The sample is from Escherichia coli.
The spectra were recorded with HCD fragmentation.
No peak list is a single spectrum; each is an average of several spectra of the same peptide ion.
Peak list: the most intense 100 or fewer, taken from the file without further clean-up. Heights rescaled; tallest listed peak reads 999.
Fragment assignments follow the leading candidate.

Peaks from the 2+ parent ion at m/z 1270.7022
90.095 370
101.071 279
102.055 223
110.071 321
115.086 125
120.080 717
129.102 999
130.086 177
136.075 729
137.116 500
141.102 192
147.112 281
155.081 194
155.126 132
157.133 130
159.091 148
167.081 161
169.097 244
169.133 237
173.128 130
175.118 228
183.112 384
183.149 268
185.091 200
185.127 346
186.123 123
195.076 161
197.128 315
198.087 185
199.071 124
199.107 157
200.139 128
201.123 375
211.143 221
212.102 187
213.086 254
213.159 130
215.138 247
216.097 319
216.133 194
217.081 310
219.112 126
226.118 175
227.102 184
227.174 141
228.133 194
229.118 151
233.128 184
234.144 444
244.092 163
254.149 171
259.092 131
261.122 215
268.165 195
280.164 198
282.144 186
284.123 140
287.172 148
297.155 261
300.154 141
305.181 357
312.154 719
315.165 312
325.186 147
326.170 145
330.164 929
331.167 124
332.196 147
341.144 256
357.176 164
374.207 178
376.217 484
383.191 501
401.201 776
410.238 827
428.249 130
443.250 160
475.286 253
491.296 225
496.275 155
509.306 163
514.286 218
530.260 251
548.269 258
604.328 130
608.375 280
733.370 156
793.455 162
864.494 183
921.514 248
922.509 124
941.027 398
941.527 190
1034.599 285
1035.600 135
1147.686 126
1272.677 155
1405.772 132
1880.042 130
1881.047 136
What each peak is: 147.11 y_1 +K, 234.14 y_2 +S, 305.18 y_3 +A, 376.22 y_4 +A, 475.29 y_5 +V, 604.33 y_6 +E, 733.37 y_7 +E, 1272.68 y_14, 1880.04 y_20, 201.12 b_2 +IS, 330.16 b_3 +E, 443.25 b_4 +L, 514.29 b_5 +A, 129.10 y_1-H2O, 130.09 y_1-NH3, 216.13 y_2-H2O, 287.17 y_3-H2O, 183.11 b_2-H2O, 312.15 b_3-H2O, 496.28 b_5-H2O, 173.13 a_2, 282.14 internal-PPS, 300.15 internal-EVA, 332.20 internal-LAF, 401.20 internal-SELA, 410.24 internal-PPSK, 509.31 internal-PPSKV, 608.38 internal-PPSKVV, 102.06 imm E, 120.08 imm F, 331.17 b_3 13C, 1881.05 y_20 13C
Assignment: ISELAFPPSKVVGGAAGLIEEVAASK
Conf.: very high, 99%
Modifications: none; Theoretical neutral mass: 2539.3898 Da